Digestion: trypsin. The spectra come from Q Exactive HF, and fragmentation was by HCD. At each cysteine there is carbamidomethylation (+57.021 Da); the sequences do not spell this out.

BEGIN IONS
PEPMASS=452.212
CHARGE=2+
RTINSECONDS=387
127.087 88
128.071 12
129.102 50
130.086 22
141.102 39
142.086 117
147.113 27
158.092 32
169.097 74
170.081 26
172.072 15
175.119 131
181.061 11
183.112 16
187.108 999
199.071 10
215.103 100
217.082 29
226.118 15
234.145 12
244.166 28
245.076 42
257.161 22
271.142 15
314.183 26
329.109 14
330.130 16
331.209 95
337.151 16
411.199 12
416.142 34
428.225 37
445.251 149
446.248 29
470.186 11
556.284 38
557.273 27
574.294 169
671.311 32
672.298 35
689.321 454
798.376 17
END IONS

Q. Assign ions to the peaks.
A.
175.119 y(1)+
331.209 y(3)+
445.251 y(4)+
574.294 y(5)+
689.321 y(6)+
215.103 b(2)+
330.130 b(3)+
158.092 y(1)-NH3+
257.161 y(2)-NH3+
314.183 y(3)-NH3+
428.225 y(4)-NH3+
556.284 y(5)-H2O+
557.273 y(5)-NH3+
671.311 y(6)-H2O+
672.298 y(6)-NH3+
187.108 a(2)+
172.072 NG internal
217.082 DE-CO internal
245.076 DE internal
271.142 NGV internal
416.142 DENG internal

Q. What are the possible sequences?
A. DVDENGVR
Match confidence: confident
Could also be: none found

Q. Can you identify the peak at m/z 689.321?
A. m/z 689.321: y(6)+, the last 6 residues (DENGVR), charge 1+.

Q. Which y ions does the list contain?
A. y1, y3, y4, y5 and y6.

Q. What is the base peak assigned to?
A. Assignment for m/z 187.108: a(2)+, i.e. the first 2 residues (DV), charge 1+, minus CO.